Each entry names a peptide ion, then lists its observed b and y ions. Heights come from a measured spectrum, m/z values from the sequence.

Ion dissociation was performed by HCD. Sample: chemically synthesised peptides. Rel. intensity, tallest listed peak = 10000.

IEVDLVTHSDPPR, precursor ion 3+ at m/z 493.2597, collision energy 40
1. 175.119 / 2100 = y1+
2. 243.134 / 1200 = b2+
3. 272.172 / 300 = y2+
4. 354.675 / 400 = y6++
5. 369.224 / 10000 = y3+
6. 405.199 / 300 = y7++
7. 457.229 / 200 = b4+
8. 571.283 / 500 = y5+
9. 708.342 / 600 = y6+
10. 809.390 / 1400 = y7+
11. 908.458 / 500 = y8+
12. 1136.569 / 200 = y10+

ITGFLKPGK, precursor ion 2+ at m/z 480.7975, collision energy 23
1. 147.113 / 200 = y1+
2. 204.134 / 100 = y2+
3. 215.139 / 5898 = b2+
4. 272.160 / 200 = b3+
5. 301.187 / 1500 = y3+
6. 345.221 / 100 = y6++
7. 373.732 / 2500 = y7++
8. 419.229 / 900 = b4+
9. 424.255 / 6499 = y8++
10. 429.282 / 800 = y4+
11. 532.313 / 500 = b5+
12. 542.366 / 1700 = y5+
13. 660.408 / 300 = b6+
14. 689.434 / 700 = y6+
15. 746.456 / 10000 = y7+
16. 814.482 / 100 = b8+
17. 847.504 / 3501 = y8+

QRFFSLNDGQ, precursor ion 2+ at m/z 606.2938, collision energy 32
1. 147.076 / 8101 = y1+
2. 204.098 / 4800 = y2+
3. 285.167 / 2600 = b2+
4. 579.304 / 5601 = b4+
5. 666.336 / 4399 = b5+
6. 779.420 / 6802 = b6+
7. 893.463 / 6401 = b7+
8. 1008.490 / 10000 = b8+
9. 1065.511 / 4500 = b9+

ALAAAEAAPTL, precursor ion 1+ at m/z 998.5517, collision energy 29
1. 185.128 / 300 = b2+
2. 233.150 / 400 = y2+
3. 256.166 / 1400 = b3+
4. 327.203 / 2900 = b4+
5. 330.202 / 4399 = y3+
6. 398.240 / 3501 = b5+
7. 401.239 / 1500 = y4+
8. 472.277 / 100 = y5+
9. 527.282 / 5400 = b6+
10. 598.320 / 10000 = b7+
11. 601.319 / 200 = y6+
12. 669.357 / 3701 = b8+

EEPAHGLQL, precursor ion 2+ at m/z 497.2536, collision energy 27
1. 132.102 / 3201 = y1+
2. 259.092 / 3301 = b2+
3. 260.160 / 1000 = y2+
4. 368.211 / 4099 = y7++
5. 431.706 / 700 = b8++
6. 567.325 / 1000 = y5+
7. 621.263 / 200 = b6+
8. 638.362 / 300 = y6+
9. 734.347 / 1700 = b7+
10. 735.415 / 10000 = y7+
11. 862.405 / 1400 = b8+

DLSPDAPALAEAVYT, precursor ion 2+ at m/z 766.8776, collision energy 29
1. 120.066 / 500 = y1+
2. 229.118 / 5000 = b2+
3. 283.129 / 10000 = y2+
4. 316.150 / 3999 = b3+
5. 382.197 / 200 = y3+
6. 413.203 / 100 = b4+
7. 453.234 / 200 = y4+
8. 528.230 / 100 = b5+
9. 582.277 / 200 = y5+
10. 599.267 / 1700 = b6+
11. 696.320 / 100 = b7+
12. 767.357 / 800 = b8+
13. 880.441 / 1300 = b9+
14. 934.488 / 800 = y9+
15. 951.478 / 1200 = b10+
16. 1005.525 / 100 = y10+
17. 1080.521 / 1000 = b11+
18. 1151.558 / 1801 = b12+
19. 1217.605 / 400 = y12+
20. 1250.626 / 1100 = b13+

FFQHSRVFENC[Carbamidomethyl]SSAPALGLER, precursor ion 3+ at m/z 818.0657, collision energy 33
1. 175.119 / 2200 = y1+
2. 295.144 / 800 = b2+
3. 378.224 / 2000 = y7++
4. 402.201 / 1200 = b6++
5. 423.203 / 600 = b3+
6. 474.267 / 1300 = y4+
7. 560.262 / 500 = b4+
8. 587.351 / 1700 = y5+
9. 589.791 / 1100 = b9++
10. 646.812 / 2100 = b10++
11. 647.294 / 1000 = b5+
12. 658.388 / 1100 = y6+
13. 726.828 / 700 = b11++
14. 755.441 / 10000 = y7+
15. 770.344 / 700 = b12++
16. 803.395 / 900 = b6+
17. 826.478 / 1801 = y8+
18. 902.463 / 800 = b7+
19. 903.452 / 500 = y16++
20. 913.510 / 2900 = y9+
21. 946.968 / 1600 = y17++
22. 1000.542 / 2500 = y10+
23. 1015.497 / 3701 = y18++
24. 1049.532 / 500 = b8+
25. 1079.526 / 2100 = y19++
26. 1160.573 / 1000 = y11+
27. 1178.574 / 800 = b9+
28. 1292.617 / 700 = b10+
29. 1403.658 / 500 = y13+

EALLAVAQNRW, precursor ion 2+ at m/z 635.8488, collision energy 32
1. 201.087 / 4500 = b2+
2. 205.097 / 5000 = y1+
3. 314.171 / 3701 = b3+
4. 361.198 / 400 = y2+
5. 427.255 / 500 = b4+
6. 475.241 / 700 = y3+
7. 498.292 / 700 = b5+
8. 603.300 / 2000 = y4+
9. 674.337 / 6602 = y5+
10. 773.405 / 7100 = y6+
11. 844.442 / 10000 = y7+
12. 957.526 / 4700 = y8+
13. 1070.611 / 800 = y9+

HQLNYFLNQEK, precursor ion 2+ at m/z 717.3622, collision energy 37
1. 147.113 / 2800 = y1+
2. 266.125 / 10000 = b2+
3. 276.155 / 1801 = y2+
4. 316.174 / 400 = y5++
5. 328.661 / 400 = b5++
6. 379.209 / 1801 = b3+
7. 404.214 / 1600 = y3+
8. 493.252 / 3000 = b4+
9. 518.257 / 4500 = y4+
10. 631.341 / 3301 = y5+
11. 656.315 / 4700 = b5+
12. 778.409 / 2000 = y6+
13. 803.383 / 3701 = b6+
14. 916.468 / 1600 = b7+
15. 941.473 / 1000 = y7+
16. 1030.510 / 900 = b8+
17. 1055.516 / 1100 = y8+
18. 1168.600 / 1700 = y9+
19. 1296.658 / 500 = y10+

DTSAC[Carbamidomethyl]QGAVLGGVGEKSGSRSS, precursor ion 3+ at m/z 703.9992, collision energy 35
1. 106.050 / 1000 = y1+
2. 193.082 / 500 = y2+
3. 217.082 / 4099 = b2+
4. 304.114 / 1000 = b3+
5. 349.183 / 400 = y3+
6. 375.151 / 1200 = b4+
7. 447.717 / 1200 = y9++
8. 493.237 / 1300 = y5+
9. 497.252 / 900 = y10++
10. 525.762 / 1300 = y11++
11. 535.182 / 500 = b5+
12. 554.273 / 6001 = y12++
13. 580.269 / 3501 = y6+
14. 610.815 / 6401 = y13++
15. 660.349 / 4099 = y14++
16. 695.868 / 2900 = y15++
17. 708.363 / 2000 = y7+
18. 724.379 / 10000 = y16++
19. 788.408 / 3201 = y17++
20. 837.406 / 900 = y8+
21. 868.423 / 3701 = y18++
22. 894.428 / 4399 = y9+
23. 903.942 / 1600 = y19++
24. 947.458 / 1500 = y20++
25. 993.496 / 700 = y10+
26. 1050.517 / 1899 = y11+
27. 1107.539 / 6099 = y12+
28. 1220.623 / 3999 = y13+
29. 1319.691 / 900 = y14+
30. 1447.750 / 500 = y16+

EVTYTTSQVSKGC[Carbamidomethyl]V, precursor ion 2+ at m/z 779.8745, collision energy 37
1. 118.086 / 400 = y1+
2. 229.118 / 6602 = b2+
3. 278.117 / 2500 = y2+
4. 330.166 / 3301 = b3+
5. 335.138 / 1100 = y3+
6. 463.233 / 7598 = y4+
7. 493.229 / 500 = b4+
8. 550.265 / 10000 = y5+
9. 594.277 / 400 = b5+
10. 649.334 / 4199 = y6+
11. 777.392 / 700 = y7+
12. 864.424 / 2400 = y8+
13. 965.472 / 1899 = y9+
14. 1066.520 / 2000 = y10+
15. 1229.583 / 1000 = y11+
16. 1330.631 / 500 = y12+

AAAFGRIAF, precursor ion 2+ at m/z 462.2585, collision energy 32
1. 143.081 / 6299 = b2+
2. 166.086 / 2400 = y1+
3. 214.119 / 2100 = b3+
4. 237.123 / 400 = y2+
5. 287.658 / 100 = b6++
6. 355.703 / 700 = y6++
7. 391.221 / 100 = y7++
8. 506.309 / 300 = y4+
9. 563.330 / 8198 = y5+
10. 574.310 / 600 = b6+
11. 687.394 / 600 = b7+
12. 710.398 / 8701 = y6+
13. 758.431 / 700 = b8+
14. 781.436 / 10000 = y7+
15. 852.473 / 1200 = y8+

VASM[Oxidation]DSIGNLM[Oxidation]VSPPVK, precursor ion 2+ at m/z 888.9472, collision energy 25
1. 147.113 / 600 = y1+
2. 171.113 / 300 = b2+
3. 258.145 / 300 = b3+
4. 343.234 / 700 = y3+
5. 405.180 / 400 = b4+
6. 440.287 / 10000 = y4+
7. 520.207 / 1000 = b5+
8. 527.319 / 3899 = y5+
9. 607.239 / 800 = b6+
10. 626.387 / 1100 = y6+
11. 720.323 / 1200 = b7+
12. 760.378 / 500 = y14++
13. 773.423 / 1600 = y7+
14. 777.345 / 300 = b8+
15. 803.894 / 1700 = y15++
16. 839.413 / 500 = y16++
17. 886.507 / 1100 = y8+
18. 891.388 / 400 = b9+
19. 1000.550 / 1100 = y9+
20. 1004.472 / 700 = b10+
21. 1057.571 / 7300 = y10+
22. 1151.507 / 400 = b11+
23. 1170.655 / 1700 = y11+
24. 1250.576 / 700 = b12+
25. 1257.687 / 1300 = y12+
26. 1337.608 / 1100 = b13+
27. 1372.714 / 1200 = y13+
28. 1606.781 / 100 = y15+
29. 1630.781 / 100 = b16+